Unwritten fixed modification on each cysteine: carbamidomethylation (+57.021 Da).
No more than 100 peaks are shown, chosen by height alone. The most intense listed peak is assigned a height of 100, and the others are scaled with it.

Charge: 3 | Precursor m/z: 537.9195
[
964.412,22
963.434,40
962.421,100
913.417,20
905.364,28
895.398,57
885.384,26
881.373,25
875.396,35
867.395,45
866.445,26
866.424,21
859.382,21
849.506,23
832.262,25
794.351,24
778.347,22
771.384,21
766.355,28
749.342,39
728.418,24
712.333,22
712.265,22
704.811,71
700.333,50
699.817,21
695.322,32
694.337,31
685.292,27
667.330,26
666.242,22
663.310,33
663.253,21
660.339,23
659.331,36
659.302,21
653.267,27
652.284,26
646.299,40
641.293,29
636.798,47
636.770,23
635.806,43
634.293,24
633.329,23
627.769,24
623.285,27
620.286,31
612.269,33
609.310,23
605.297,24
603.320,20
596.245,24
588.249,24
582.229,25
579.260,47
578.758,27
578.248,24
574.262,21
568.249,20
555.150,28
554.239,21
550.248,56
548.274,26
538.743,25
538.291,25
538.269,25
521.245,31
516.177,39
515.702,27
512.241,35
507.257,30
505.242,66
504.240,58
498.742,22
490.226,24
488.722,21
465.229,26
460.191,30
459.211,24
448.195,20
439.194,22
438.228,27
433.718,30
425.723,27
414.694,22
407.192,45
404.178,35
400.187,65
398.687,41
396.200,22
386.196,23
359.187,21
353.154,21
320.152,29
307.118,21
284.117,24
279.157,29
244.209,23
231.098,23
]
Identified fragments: 962.42 y8, 504.24 y4, 550.25 y9++, 407.19 y3, 749.34 y13++, 875.40 y7, 695.32 y6-NH3, 694.34 y6-H2O, 438.23 b4-H2O, 578.76 y10++, 712.33 y6, 699.82 y12++
Top hit: NVEIGHSYHAPEMK, firm
Molecular formula: C70H106N20O22S
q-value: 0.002
Neutral mass: 1610.737 Da

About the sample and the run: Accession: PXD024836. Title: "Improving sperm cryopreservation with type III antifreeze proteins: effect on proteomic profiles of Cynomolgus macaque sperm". Recorded for this sample: organism: Macaca fascicularis; material: sperm. Proteolytic enzyme: trypsin. The mass spectrometer used for acquisition was timsTOF Pro.